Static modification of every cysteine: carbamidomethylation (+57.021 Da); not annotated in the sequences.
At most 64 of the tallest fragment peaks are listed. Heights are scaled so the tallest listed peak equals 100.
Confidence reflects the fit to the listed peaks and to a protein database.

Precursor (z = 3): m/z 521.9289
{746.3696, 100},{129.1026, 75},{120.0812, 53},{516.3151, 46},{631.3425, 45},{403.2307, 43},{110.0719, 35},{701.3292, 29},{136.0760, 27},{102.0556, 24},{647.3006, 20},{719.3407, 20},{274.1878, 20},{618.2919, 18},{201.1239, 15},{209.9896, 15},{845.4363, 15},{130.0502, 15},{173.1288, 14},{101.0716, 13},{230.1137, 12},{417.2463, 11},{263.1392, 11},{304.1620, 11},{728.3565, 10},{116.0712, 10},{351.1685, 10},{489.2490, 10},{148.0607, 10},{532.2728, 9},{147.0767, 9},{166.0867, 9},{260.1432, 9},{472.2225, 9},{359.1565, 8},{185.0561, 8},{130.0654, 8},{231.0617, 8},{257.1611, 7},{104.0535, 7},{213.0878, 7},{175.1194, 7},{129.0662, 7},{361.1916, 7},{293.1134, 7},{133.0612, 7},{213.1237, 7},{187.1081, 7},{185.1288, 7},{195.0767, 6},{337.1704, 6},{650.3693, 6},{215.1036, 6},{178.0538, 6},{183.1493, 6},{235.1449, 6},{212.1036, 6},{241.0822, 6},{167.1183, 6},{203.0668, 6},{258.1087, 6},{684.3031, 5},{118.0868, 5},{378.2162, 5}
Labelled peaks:
y1 118.0868
y2 274.1878
y3 403.2307
y4 516.3151
y5 631.3425
y6 746.3696
y7 845.4363
b2 260.1432
b3 361.1916
b4 489.2490
b5 618.2919
b6 719.3407
y2-NH3 257.1611
y6-H2O 728.3565
b4-NH3 472.2225
b6-H2O 701.3292
b6-H2O²⁺ 351.1685
int(TV-CO) 173.1288
int(VD-CO) 187.1081
int(TV) 201.1239
int(DD-CO) 203.0668
int(TQ-H2O) 212.1036
int(VD) 215.1036
int(TQ) 230.1137
int(DD) 231.0617
int(QE) 258.1087
int(TQE) 359.1565
immonium Q 101.0716
immonium E 102.0556
immonium M 104.0535
Candidates, best first:
1. KMTQETVDDLERV (very strong)
Modifications: none | Calculated monoisotopic mass: 1562.7610 Da | Precursor mass error: +2.5 ppm | Cleavages seen: 11 of 12 | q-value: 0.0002 | Residues whose order the peaks leave open: K1-M2

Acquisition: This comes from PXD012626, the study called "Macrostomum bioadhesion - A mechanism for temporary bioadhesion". Biological source: Macrostomum lignano. Conditions of this sample: strain: DV1; material: tail tissue; extract: deglycosylated. The protein sample was treated with Lys-N for digestion. Spectra from Q Exactive, fragmentation method HCD.